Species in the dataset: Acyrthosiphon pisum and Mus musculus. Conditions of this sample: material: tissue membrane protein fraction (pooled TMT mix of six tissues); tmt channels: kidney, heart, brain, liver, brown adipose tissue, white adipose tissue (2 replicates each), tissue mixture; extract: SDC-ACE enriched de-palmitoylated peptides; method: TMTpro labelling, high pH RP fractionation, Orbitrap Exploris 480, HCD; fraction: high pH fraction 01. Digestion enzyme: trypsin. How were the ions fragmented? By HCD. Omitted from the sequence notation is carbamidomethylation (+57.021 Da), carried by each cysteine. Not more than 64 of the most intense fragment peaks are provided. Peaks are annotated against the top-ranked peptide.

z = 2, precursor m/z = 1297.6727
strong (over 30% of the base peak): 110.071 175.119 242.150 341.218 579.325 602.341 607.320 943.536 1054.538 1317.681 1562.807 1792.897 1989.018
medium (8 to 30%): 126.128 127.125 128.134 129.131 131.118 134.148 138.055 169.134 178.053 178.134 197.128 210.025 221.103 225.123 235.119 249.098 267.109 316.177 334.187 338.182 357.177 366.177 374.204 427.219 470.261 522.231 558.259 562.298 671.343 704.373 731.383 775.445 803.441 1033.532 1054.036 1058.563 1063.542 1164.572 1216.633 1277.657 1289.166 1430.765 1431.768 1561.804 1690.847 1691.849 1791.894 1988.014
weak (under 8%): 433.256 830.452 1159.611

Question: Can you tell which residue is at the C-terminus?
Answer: Residue: arginine (R).

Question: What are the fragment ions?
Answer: {"y1+": 175.119, "y4+": 602.341, "y5+": 731.383, "y6+": 830.452, "y7+": 943.536, "y8+": 1058.563, "y9+": 1159.611, "y10+": 1216.633, "y11+": 1317.681, "y12+": 1430.765, "y13+": 1561.804, "y14+": 1690.847, "y15+": 1791.894, "y17+": 1988.014, "b2+": 242.150, "b3+": 341.218, "b4+": 470.261, "b5+": 607.320, "b6+": 704.373, "b7+": 803.441, "b9+": 1033.532, "b10+": 1164.572, "b11+": 1277.657, "y18-H2O++": 1054.036, "y18-NH3++": 1054.538, "b2-NH3+": 225.123, "a5+": 579.325, "a7+": 775.445, "p-NH3++": 1289.166, "internal PV-CO": 169.134, "internal PV": 197.128, "internal HP": 235.119, "internal EH-H2O": 249.098, "internal EH": 267.109, "internal HPV": 334.187, "internal QVE": 357.177, "internal VEH": 366.177, "internal PVTE": 427.219, "internal PVTEM": 558.259, "internal PVTEMI": 671.343, "immonium H": 110.071, "y12+ isotope": 1431.768, "y13+ isotope": 1562.807, "y14+ isotope": 1691.849, "y15+ isotope": 1792.897}

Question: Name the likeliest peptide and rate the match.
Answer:
- LQVEHPVTEMITGTDLVEWQLR (0.99)

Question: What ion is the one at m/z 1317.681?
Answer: At m/z 1317.681 the ion is y11+, which denotes the last 11 residues (TGTDLVEWQLR), charge 1+.

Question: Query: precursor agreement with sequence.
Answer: The error is +3.8 ppm relative to the theoretical m/z of 1297.6678.

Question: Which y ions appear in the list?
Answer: y1, y4, y5, y6, y7, y8, y9, y10, y11, y12, y13, y14, y15 and y17.